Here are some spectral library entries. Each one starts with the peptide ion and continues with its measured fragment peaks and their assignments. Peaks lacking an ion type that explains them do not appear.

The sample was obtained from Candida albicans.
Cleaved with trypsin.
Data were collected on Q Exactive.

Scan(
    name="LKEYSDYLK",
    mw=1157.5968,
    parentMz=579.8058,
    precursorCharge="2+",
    productMz=np.array([84.045,84.081,86.097,88.040,101.108,102.056,129.102,130.087,136.076,147.113,225.160,242.187,260.197,366.129,371.231,423.260,495.173,529.193,538.282,625.316,788.381,899.406,917.424,1028.495,1045.521]),
    height=np.array([6,28,34,4,2,3,100,8,17,17,2,6,5,6,6,7,2,2,5,8,20,12,44,8,23]),
    annotation=["E-H2O immonium","K-NH3 immonium","L/I immonium","D immonium","K immonium","E immonium","y1-H2O","y1-NH3","Y immonium","y1","b2-NH3","b2","y2","int(YSD)","b3","y3","int(EYSD)","int(YSDY)","y4","y5","y6","b7","y7","y8-NH3","y8"]
)
Match probability: 99%

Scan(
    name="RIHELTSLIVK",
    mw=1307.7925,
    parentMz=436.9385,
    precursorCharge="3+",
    productMz=np.array([102.055,110.072,129.102,130.087,147.113,268.652,407.251,419.233,536.292,660.429,819.448,837.454,950.532]),
    height=np.array([30,49,100,35,43,23,34,13,27,24,49,13,14]),
    annotation=["E immonium","H immonium","y1-H2O","y1-NH3","y1","b4 2+","b3","b7 2+","b4","y6","b7-H2O","b7","b8"]
)
Match probability: 99%

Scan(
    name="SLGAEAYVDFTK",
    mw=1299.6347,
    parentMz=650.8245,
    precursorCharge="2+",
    productMz=np.array([102.055,120.081,129.102,130.086,136.076,143.118,147.113,171.113,173.129,201.087,201.124,235.109,248.161,258.108,258.145,272.124,329.147,329.182,364.151,395.228,510.256,609.320,772.382,843.429,1043.505,1082.514,1100.527]),
    height=np.array([10,23,62,11,26,5,16,6,100,7,28,4,9,7,32,6,4,4,4,15,22,13,17,25,5,6,40]),
    annotation=["E immonium","F immonium","y1-H2O","y1-NH3","Y immonium","int(LG-CO)","y1","int(LG)","a2","int(AE)","b2","int(AY)","y2","int(GAE)","b3","int(AEA)","int(GAEA)","b4","int(EAY)","y3","y4","y5","y6","y7","y9","y10-H2O","y10"]
)
Match probability: 99%

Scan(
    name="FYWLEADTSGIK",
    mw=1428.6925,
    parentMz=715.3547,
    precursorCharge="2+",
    productMz=np.array([102.056,120.081,129.102,130.086,136.076,147.113,159.092,240.134,258.145,283.144,311.139,404.249,497.220,505.296,691.363,820.403,933.489,1119.567]),
    height=np.array([17,90,100,13,66,21,62,21,19,64,18,9,12,18,32,71,55,26]),
    annotation=["E immonium","F immonium","y1-H2O","y1-NH3","Y immonium","y1","W immonium","int(SGI-H2O)","int(SGI)","a2","b2","y4","b3","y5","y7","y8","y9","y10"]
)
Match probability: 99%